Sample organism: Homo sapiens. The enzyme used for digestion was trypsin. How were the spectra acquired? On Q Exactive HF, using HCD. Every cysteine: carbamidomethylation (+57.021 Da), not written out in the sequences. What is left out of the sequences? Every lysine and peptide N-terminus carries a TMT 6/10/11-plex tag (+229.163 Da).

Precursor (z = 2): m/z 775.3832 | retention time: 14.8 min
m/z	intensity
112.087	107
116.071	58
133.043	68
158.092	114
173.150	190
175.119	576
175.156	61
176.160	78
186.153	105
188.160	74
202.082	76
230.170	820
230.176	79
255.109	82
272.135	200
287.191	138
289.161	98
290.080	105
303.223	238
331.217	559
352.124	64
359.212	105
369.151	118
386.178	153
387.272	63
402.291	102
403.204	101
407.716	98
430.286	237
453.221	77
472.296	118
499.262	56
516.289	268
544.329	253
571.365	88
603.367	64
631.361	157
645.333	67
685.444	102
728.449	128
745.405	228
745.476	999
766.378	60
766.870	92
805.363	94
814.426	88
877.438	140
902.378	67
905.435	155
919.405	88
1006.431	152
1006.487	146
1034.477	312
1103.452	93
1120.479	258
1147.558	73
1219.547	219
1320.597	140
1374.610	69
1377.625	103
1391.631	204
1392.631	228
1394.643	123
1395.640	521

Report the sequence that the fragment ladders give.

From precursor m/z 775.3832 and charge 2+, the neutral mass comes to 1548.752 Da.

y ions read from the C-terminal end; the starting point is water plus a proton (19.018):
y1 175.119: +156.101 = R
y2 289.161: +114.042 = N
y3 403.204: +114.043 = N
y4 516.289: +113.085 = L/I
y5 645.333: +129.044 = E
y6 805.363: +160.030 = C(+57.02)
y7 919.405: +114.042 = N
y8 1006.431: +87.026 = S
y9 1120.479: +114.048 = N
y10 1219.547: +99.068 = V
From: last y ion; to: whole peptide (MH+); difference: 330.21 = T with the terminal +229.16

Here is the b series, read from the N-terminus and starting from a proton (1.007):
b1 331.217: +330.210 = T with the terminal +229.16
b2 430.286: +99.069 = V
b3 544.329: +114.043 = N
b4 631.361: +87.032 = S
b5 745.405: +114.044 = N
b6 905.435: +160.030 = C(+57.02)
b7 1034.477: +129.042 = E
b8 1147.558: +113.081 = L/I
Difference between MH+ less water and the last b ion: 384.19 = an unassigned stretch

TVNSNCEINNR matches; calculated mass 1548.752 Da. The masses do not tell L from I, so that choice is not read from the ladders.

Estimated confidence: firm, 99%
Peak annotations: 112.09 immonium R-NH3, 133.04 immonium C(cam), 158.09 y1-NH3, 175.12 y1, 202.08 internal NS, 230.17 tag ion, 272.14 y2-NH3, 289.16 y2, 290.08 internal CE, 303.22 a1, 331.22 b1, 386.18 y3-NH3, 402.29 a2, 403.20 y3, 430.29 b2, 499.26 y4-NH3, 516.29 y4, 544.33 b3, 603.37 a4, 631.36 b4, 645.33 y5, 745.41 b5, 766.38 precursor-H2O 2+, 766.87 precursor-NH3 2+, 805.36 y6, 877.44 a6, 902.38 y7-NH3, 905.44 b6, 919.41 y7, 1006.43 y8, 1006.49 a7, 1034.48 b7, 1103.45 y9-NH3, 1120.48 y9, 1147.56 b8, 1219.55 y10